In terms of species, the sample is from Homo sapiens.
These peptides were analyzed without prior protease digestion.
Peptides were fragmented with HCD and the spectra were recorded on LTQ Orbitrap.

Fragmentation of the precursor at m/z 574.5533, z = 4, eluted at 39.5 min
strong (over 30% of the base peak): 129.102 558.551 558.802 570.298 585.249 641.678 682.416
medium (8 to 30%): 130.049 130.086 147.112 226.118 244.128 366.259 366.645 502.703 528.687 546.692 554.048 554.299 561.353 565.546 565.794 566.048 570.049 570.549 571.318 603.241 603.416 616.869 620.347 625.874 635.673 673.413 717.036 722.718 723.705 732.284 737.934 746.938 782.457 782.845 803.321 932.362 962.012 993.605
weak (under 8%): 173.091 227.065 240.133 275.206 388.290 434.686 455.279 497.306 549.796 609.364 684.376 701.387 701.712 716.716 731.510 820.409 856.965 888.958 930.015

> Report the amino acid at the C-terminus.
The residue is lysine (K).

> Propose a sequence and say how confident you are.
  [Acetyl]-SDKPDM[Oxidation]AEIEKFDKSKLKK (high)

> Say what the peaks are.
129.102 y1-H2O, 130.049 b1, 130.086 y1-NH3, 147.112 y1, 227.065 b2-H2O, 244.128 internal DK, 275.206 y2, 366.259 y6²⁺, 366.645 b6²⁺, 388.290 y3, 455.279 y11³⁺, 497.306 y8²⁺, 558.551 parent-CH4SO⁴⁺, 558.802 parent-CH4SO⁴⁺ isotope, 561.353 y9²⁺, 570.049 parent-H2O⁴⁺, 570.298 parent-NH3⁴⁺, 570.549 parent-NH3⁴⁺ isotope, 585.249 b5, 603.416 y5, 616.869 y10-H2O²⁺, 625.874 y10²⁺, 641.678 y16³⁺, 673.413 y11-H2O²⁺, 682.416 y11²⁺, 684.376 y17³⁺, 717.036 b18³⁺, 722.718 y18³⁺, 731.510 y6, 732.284 b6, 737.934 y12-H2O²⁺, 746.938 y12²⁺, 782.457 y13²⁺, 782.845 b13²⁺, 803.321 b7, 930.015 y16-CH4SO²⁺, 932.362 b8, 962.012 y16²⁺, 993.605 y8

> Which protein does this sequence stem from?
Thymosin beta-4 (TMSB4X, P62328), residues 2 to 20.